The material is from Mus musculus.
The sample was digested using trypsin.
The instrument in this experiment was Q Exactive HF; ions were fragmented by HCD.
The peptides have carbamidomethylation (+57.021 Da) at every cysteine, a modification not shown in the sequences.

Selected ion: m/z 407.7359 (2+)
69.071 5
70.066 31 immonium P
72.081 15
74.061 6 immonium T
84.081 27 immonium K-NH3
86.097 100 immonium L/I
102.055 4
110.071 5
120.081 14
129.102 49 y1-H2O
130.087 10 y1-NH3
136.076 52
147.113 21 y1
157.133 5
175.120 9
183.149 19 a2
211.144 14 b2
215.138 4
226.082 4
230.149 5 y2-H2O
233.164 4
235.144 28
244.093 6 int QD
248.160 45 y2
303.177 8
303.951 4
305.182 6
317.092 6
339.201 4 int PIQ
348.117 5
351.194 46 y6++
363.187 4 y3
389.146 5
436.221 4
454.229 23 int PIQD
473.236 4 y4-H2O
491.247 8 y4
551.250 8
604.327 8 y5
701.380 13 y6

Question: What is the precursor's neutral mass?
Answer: The neutral mass is 813.457 Da, from (m/z − 1.00728) × 2.

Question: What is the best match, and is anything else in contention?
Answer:
#1 IPIQDTK (99%)

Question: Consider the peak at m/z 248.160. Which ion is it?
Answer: mz=248.160; ion=y2; description=the last 2 residues (TK), charge 1+

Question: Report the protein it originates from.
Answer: Titin (Ttn, A2ASS6), residues 26346 to 26352.